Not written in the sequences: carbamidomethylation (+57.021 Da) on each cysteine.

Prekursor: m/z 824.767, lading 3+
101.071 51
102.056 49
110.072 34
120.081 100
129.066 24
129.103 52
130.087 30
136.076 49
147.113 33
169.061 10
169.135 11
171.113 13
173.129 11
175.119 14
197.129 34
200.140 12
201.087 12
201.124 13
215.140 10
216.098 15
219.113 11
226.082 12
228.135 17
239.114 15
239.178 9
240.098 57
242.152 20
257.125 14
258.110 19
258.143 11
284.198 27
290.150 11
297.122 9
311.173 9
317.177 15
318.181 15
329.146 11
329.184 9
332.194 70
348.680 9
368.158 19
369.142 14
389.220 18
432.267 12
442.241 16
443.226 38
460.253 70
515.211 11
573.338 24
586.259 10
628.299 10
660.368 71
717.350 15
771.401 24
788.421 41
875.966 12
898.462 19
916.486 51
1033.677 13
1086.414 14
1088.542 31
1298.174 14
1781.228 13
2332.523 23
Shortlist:
#1 IGIFAAEQQEIENIQQSLQGQK (90%)
Mods: none | Elemental formula: C107H174N30O37 | Backbone bonds with an ion: 9 of 21 | Protein: adenosylhomocysteine nucleosidase (HMPREF9195_01325, A0AA87TEU1) | Protein positions: 3-24 | Order not fixed by the main ion series: I1-G2, F4-A6, E7-I14, S17-L18, G20-Q21
Matched peaks:
y1 147.113
y3 332.194
y4 460.253
y6 660.368
y7 788.421
y8 916.486
b2 171.113
b3 284.198
b6 573.338
y1-H2O 129.103
y1-NH3 130.087
y2-NH3 258.143
y4-H2O 442.241
y4-NH3 443.226
y7-NH3 771.401
internal-SL-CO 173.129
internal-NI-CO 200.140
internal-AE 201.087
internal-SL 201.124
internal-QS 216.098
internal-FA 219.113
internal-NI 228.135
internal-EQ-H2O 240.098
internal-IQ 242.152
internal-QQ 257.125
internal-EQ 258.110
internal-FAA 290.150
internal-QSL-H2O 311.173
internal-GIF 318.181
internal-AEQ 329.146
internal-QSL 329.184
internal-GIFA 389.220
internal-EQQE 515.211
immonium Q 101.071
immonium E 102.056
immonium F 120.081

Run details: enzyme=trypsin. The peptides were measured on Q Exactive.